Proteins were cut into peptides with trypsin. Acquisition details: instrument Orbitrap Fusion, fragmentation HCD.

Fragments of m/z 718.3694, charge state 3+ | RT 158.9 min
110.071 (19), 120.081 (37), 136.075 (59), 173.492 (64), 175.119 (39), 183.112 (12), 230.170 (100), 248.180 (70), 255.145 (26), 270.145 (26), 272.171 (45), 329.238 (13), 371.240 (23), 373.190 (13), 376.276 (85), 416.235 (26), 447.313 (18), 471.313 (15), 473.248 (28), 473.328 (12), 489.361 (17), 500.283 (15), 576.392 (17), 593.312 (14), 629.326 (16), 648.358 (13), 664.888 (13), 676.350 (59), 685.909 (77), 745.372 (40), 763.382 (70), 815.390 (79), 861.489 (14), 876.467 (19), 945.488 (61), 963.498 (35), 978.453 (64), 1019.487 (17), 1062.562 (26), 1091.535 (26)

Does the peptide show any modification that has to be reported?
Yes, list a TMT 6/10/11-plex tag on the N-terminus.

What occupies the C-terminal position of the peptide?
Arginine, symbol R.

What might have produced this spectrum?
* [TMT6plex]-EGPYSISVLYGEEEVPR (0.99)

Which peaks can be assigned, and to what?
136.075 -> immonium Y, 175.119 -> y1, 230.170 -> intact tag, 255.145 -> y2-NH3, 272.171 -> y2, 371.240 -> y3, 416.235 -> b2, 500.283 -> y4, 629.326 -> y5, 648.358 -> a4, 676.350 -> b4, 745.372 -> b5-H2O, 763.382 -> b5, 815.390 -> y7, 876.467 -> b6, 945.488 -> b7-H2O, 963.498 -> b7, 978.453 -> y8, 1062.562 -> b8, 1091.535 -> y9

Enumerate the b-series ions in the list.
b2, b4, b5, b6, b7 and b8.

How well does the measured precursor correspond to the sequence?
Taking 718.3703 as the calculated m/z, the error equals -1.3 ppm.